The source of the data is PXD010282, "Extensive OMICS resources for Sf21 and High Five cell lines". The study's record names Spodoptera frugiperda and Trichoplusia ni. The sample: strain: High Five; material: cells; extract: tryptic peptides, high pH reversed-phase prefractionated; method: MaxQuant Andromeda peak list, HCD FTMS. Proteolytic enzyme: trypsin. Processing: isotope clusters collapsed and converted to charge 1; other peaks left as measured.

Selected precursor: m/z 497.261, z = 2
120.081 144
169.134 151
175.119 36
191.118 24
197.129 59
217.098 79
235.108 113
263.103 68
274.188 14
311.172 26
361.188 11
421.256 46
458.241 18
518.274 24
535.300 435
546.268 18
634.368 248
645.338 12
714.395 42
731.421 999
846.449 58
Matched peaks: y1 = 175.119, y2 = 274.188, y3 = 421.256, y4 = 535.300, y5 = 634.368, y6 = 731.421, y7 = 846.449, b2 = 263.103, y4-NH3 = 518.274, y6-NH3 = 714.395, a2 = 235.108, internal PV-CO = 169.134, internal PV = 197.129, internal PVN = 311.172, internal VNF = 361.188, internal PVNF = 458.241, imm. F = 120.081
Sequence: FDPVNFVR, 0.99
Modified residues: none | Matched intensity: 95% | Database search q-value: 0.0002 | From protein: 26S proteasome non-ATPase regulatory subunit 1 (LOC118267453, A0A2H1W0Q6) | Taxon: Spodoptera frugiperda | Observed mass: 992.507 Da | Residues the ladder does not order: none